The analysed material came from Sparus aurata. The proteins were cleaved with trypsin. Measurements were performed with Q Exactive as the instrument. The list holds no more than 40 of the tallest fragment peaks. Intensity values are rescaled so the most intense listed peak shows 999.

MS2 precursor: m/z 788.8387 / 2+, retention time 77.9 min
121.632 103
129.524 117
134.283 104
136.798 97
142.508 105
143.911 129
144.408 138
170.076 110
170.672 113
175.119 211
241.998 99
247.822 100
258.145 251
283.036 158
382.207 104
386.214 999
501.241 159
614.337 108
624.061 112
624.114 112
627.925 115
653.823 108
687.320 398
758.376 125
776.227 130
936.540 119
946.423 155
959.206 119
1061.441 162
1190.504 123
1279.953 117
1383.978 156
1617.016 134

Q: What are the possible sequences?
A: SGLEEDC[Carbamidomethyl]VWDPNR (0.99)

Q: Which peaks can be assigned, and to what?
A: y3 386.214, y5 687.320, b3 258.145, y1 175.119, y8 1061.441, y4 501.241, y7 946.423, y9 1190.504

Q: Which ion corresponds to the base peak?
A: mz=386.214; ion=y3; description=the last 3 residues (PNR), charge 1+

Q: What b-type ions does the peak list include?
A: b3.

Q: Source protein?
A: Grass carp reovirus (GCRV)-induced gene 2i (A0A671XFE0), residues 117 to 129; it is shared, with other genes numbering 4.

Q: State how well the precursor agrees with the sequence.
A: Since the calculated m/z is 788.8385, the error works out to +0.3 ppm.